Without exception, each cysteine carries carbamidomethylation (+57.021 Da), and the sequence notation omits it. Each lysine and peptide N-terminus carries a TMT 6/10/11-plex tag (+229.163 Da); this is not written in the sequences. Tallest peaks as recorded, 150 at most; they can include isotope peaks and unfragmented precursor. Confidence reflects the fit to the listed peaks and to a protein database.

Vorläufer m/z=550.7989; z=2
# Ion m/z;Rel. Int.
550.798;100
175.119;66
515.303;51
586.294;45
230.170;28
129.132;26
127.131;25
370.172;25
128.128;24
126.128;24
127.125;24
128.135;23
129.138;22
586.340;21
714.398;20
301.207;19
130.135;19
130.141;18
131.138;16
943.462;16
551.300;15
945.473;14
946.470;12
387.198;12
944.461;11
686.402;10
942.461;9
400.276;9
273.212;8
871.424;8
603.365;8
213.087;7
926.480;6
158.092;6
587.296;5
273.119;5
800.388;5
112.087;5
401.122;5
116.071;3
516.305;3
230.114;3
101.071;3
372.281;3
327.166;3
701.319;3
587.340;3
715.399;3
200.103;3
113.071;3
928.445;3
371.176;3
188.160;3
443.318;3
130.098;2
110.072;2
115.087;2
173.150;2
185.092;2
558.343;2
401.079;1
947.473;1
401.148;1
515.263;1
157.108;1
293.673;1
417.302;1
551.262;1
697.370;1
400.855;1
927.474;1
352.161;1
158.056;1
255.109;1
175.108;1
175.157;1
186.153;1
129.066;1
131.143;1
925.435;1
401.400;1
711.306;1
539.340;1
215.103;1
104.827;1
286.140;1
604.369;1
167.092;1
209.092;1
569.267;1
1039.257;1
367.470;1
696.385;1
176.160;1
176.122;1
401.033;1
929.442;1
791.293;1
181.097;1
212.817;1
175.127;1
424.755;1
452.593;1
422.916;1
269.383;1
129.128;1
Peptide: AVDAQPDR
Estimated probability: 0.99
PTMs: only the fixed ones
Precursor error: +0.7 ppm
Explained intensity: 83%
Backbone bonds with an ion: 6 of 7
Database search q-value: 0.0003
Source protein: G patch domain containing 1 (Gpatch1, A0ABK0L2T3)
Organism: Rattus norvegicus
Neutral mass: 1099.583 Da
Stretches of unproven order: P6-D7
Peak assignments:
mz,ion
101.071,imm Q
112.087,imm R-NH3
126.128,reporter ion
127.125,reporter ion
127.131,reporter ion
128.128,reporter ion
128.135,reporter ion
129.128,reporter ion
129.132,reporter ion
129.138,reporter ion
130.135,reporter ion
130.141,reporter ion
131.138,reporter ion
131.143,reporter ion
157.108,y1-H2O
158.092,y1-NH3
175.119,y1
176.122,y1 13C
185.092,PD-CO internal
200.103,AQ internal
213.087,PD internal
215.103,VD internal
230.170,tag ion
273.119,y2-NH3
273.212,a1
286.140,VDA internal
301.207,b1
370.172,y3-NH3
371.176,y3-NH3 13C
372.281,a2
387.198,y3
400.276,b2
515.303,b3
516.305,b3 13C
550.798,p²⁺
551.300,p²⁺ 13C
558.343,a4
569.267,y5-NH3
586.294,y5
586.340,b4
587.296,y5 13C
587.340,b4 13C
686.402,a5
696.385,b5-H2O
697.370,b5-NH3
701.319,y6
714.398,b5
715.399,b5 13C
800.388,y7
926.480,b7

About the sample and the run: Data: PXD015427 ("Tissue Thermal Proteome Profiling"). The specimen is from Rattus norvegicus. Protease used: trypsin. Measured on Q Exactive (HCD).